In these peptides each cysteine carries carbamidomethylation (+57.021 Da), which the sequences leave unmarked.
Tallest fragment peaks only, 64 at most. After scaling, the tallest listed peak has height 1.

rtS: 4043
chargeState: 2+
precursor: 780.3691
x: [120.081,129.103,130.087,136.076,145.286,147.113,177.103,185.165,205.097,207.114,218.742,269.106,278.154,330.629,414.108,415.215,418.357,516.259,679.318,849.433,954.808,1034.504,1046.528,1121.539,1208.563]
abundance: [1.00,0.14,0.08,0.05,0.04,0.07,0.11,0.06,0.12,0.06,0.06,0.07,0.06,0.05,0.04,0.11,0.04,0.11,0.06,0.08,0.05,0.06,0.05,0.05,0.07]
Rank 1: FGFSSGQGLYTHMK
How sure: 0.99
Elemental formula: C71H102N18O20S; Monoisotopic mass: 1558.7238 Da; Precursor error: -0.1 ppm; Intensity explained: 83%; From protein: Aspartate--ammonia ligase (asnA, B4F0D5); Residues the ladder does not order: F1-G2, G6-Q7, G8-L9
Peaks accounted for: imm F 120.08 | y1-H2O 129.10 | y1-NH3 130.09 | imm Y 136.08 | y1 147.11 | a2 177.10 | b2 205.10 | int HM 269.11 | y2 278.15 | y3 415.22 | y4 516.26 | y5 679.32 | y7 849.43 | y9 1034.50 | y10 1121.54 | y11 1208.56

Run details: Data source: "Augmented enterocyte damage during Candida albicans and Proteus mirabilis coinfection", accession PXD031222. Species listed for the study: Candida albicans and Proteus mirabilis HI4320. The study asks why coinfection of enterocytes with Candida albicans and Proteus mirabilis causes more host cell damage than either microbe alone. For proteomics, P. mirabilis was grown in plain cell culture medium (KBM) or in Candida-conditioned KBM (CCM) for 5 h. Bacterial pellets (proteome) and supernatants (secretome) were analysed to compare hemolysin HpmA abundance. Recorded for this sample: strain: HI4320; medium: KBM cell culture medium; treatment: none (unconditioned medium); time: 5 h. For digestion, trypsin was used. Measured on Q Exactive HF.